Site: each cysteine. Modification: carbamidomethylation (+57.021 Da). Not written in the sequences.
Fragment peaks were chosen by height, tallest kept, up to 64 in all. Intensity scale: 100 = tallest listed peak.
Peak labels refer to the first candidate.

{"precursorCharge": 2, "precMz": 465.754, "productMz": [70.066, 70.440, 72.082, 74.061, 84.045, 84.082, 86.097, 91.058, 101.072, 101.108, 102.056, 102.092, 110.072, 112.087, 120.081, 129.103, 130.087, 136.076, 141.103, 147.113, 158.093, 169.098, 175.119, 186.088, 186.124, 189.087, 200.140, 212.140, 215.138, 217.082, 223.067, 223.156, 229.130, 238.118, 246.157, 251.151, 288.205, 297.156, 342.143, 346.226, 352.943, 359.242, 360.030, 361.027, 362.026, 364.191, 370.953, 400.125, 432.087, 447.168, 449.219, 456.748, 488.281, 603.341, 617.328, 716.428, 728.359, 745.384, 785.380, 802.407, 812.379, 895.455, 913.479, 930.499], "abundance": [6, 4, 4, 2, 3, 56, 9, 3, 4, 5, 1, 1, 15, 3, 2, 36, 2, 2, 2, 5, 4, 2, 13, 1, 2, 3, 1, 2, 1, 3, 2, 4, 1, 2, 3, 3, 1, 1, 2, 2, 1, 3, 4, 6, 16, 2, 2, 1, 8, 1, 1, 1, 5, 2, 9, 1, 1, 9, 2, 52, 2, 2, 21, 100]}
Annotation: 175.119 y1; 246.157 y2; 359.242 y3; 488.281 y4; 617.328 y5; 745.384 y6; 802.407 y7; 186.124 b2; 158.093 y1-NH3; 229.130 y2-NH3; 728.359 y6-NH3; 364.191 y6-H2O++; 785.380 y7-NH3; 169.098 b2-NH3; 297.156 b3-NH3; 101.108 a1; 456.748 p-H2O++; 930.499 p; 84.045 immonium E-H2O; 84.082 immonium K-NH3; 86.097 immonium L/I; 101.072 immonium Q; 102.056 immonium E; 112.087 immonium R-NH3
Match: KGQEELAR
Chance of being right: 0.99
Modifications: none; Theoretical neutral mass: 929.4930 Da; Intensity explained: 61%; Bond coverage: 7 of 7; Source protein: Bacteriophage Mx8 p63 C-terminal domain-containing protein (HWQ14_15455, A0A7H8UHE4); Organism: Enterobacter cloacae

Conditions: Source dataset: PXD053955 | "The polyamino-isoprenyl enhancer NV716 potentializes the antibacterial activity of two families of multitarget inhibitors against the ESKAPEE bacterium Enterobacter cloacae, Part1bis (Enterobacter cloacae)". The sample derives from Enterobacter cloacae. Conditions of this sample: strain: ATCC 23355; material: cell lysate; extract: streptavidin enrichment of click-labelled proteins. The peptides result from digestion with trypsin. The experiment used Q Exactive Plus as its mass spectrometer. Where isotope peaks gave a fragment's charge, it was converted to its singly charged m/z.